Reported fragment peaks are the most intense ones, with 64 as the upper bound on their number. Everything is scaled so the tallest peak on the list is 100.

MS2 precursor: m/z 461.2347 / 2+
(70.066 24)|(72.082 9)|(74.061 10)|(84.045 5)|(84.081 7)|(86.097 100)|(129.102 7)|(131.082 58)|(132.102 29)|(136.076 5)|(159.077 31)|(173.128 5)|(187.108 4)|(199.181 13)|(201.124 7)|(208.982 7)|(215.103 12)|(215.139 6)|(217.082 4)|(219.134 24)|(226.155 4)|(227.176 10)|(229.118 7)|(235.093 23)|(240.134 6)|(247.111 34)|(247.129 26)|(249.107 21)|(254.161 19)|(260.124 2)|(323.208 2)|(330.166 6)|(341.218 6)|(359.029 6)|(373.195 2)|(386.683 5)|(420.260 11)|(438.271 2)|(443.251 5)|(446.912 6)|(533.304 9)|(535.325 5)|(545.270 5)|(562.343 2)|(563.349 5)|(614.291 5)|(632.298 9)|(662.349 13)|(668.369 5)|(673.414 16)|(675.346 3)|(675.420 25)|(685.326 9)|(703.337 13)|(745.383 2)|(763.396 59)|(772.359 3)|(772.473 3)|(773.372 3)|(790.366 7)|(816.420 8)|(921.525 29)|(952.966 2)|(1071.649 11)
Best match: SATERSASL
Confidence in the match: near certain, 99%
Molecular formula: C36H64N12O16
Theoretical neutral mass: 920.4563 Da
Mass error: -1.6 ppm
Share of listed intensity explained: 51%
Cleavages seen: 7 of 8
Protein's organism: Homo sapiens
Precursor neutral mass: 920.455 Da
Stretches of unproven order: S1-A2
Fragment annotation: imm. T = 74.06 | imm. E-H2O = 84.05 | imm. L/I = 86.10 | a2 = 131.08 | y1 = 132.10 | b2 = 159.08 | y2-H2O = 201.12 | y2 = 219.13 | b3 = 260.12 | y7-H2O(2+) = 373.20 | b8-H2O(2+) = 386.68 | y5 = 533.30 | b5 = 545.27 | b6-H2O = 614.29 | b6 = 632.30 | y6 = 662.35 | a7 = 675.35 | b7-H2O = 685.33 | b7 = 703.34 | y7-H2O = 745.38 | y7 = 763.40 | b8-H2O = 772.36 | b8 = 790.37 | y8-H2O = 816.42

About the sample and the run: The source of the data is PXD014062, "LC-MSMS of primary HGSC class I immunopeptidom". The biological source of the sample is Homo sapiens. Tumor homogenized in CHAPS lysis buffer; MHC class I peptides immunoprecipitated with W6/32 antibody beads, dried; nano-LC C18 56-min gradient on Q Exactive HF, data-dependent top-20 MS/MS. Recorded for this sample: material: ovarian tumor tissue; clinical group: high-grade serous ovarian carcinoma; extract: MHC class I immunoprecipitated peptides (W6/32). Digestion enzyme: none used. Spectra were acquired on Q Exactive HF.